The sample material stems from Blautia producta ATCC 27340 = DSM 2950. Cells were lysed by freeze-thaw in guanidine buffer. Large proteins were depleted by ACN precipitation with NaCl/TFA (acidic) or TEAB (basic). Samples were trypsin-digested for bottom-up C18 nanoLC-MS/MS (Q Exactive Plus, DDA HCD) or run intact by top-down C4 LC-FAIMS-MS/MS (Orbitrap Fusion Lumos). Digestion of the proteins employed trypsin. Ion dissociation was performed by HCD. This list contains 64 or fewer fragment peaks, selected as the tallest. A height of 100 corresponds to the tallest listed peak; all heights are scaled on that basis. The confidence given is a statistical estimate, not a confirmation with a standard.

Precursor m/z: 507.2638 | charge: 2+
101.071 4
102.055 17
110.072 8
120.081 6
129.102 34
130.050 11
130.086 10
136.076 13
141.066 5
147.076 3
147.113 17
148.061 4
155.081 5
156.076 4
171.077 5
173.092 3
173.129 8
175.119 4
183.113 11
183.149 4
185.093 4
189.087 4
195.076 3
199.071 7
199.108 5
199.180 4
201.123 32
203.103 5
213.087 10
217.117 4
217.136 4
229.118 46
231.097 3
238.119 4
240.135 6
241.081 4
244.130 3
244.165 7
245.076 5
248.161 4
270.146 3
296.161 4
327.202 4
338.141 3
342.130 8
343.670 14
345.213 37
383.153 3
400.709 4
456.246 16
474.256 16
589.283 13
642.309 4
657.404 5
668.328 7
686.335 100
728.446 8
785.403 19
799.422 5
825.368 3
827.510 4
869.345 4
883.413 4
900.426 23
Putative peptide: IDVPDEPTK
Confidence in the match: 90%
Mods: none | Formula: C44H72N10O17 | Monoisotopic mass: 1012.5077 Da | Mass error: +5.3 ppm | Backbone bonds with an ion: 8 of 8 | From protein: ABC transporter substrate-binding protein (GXM18_16025, A0ABX6J9S9) | Residues: 56-64 | Organism: Blautia producta | Neutral mass: 1012.513 Da
Fragment annotation:
101.071 4 ?
102.055 17 imm. E
110.072 8 ?
120.081 6 ?
129.102 34 y1-H2O
130.050 11 ?
130.086 10 y1-NH3
136.076 13 ?
141.066 5 ?
147.076 3 ?
147.113 17 y1
148.061 4 ?
155.081 5 ?
156.076 4 ?
171.077 5 ?
173.092 3 ?
173.129 8 ?
175.119 4 ?
183.113 11 ?
183.149 4 ?
185.093 4 int. PD-CO
189.087 4 ?
195.076 3 ?
199.071 7 ?
199.108 5 int. PT
199.180 4 ?
201.123 32 a2
203.103 5 ?
213.087 10 int. PD
217.117 4 ?
217.136 4 ?
229.118 46 b2
231.097 3 ?
238.119 4 ?
240.135 6 ?
241.081 4 ?
244.130 3 ?
244.165 7 ?
245.076 5 int. DE
248.161 4 y2
270.146 3 ?
296.161 4 ?
327.202 4 y3-H2O
338.141 3 ?
342.130 8 int. PDE
343.670 14 y6^2
345.213 37 y3
383.153 3 ?
400.709 4 ?
456.246 16 y4-H2O
474.256 16 y4
589.283 13 y5
642.309 4 ?
657.404 5 ?
668.328 7 y6-H2O
686.335 100 y6
728.446 8 ?
785.403 19 y7
799.422 5 ?
825.368 3 ?
827.510 4 ?
869.345 4 ?
883.413 4 y8-NH3
900.426 23 y8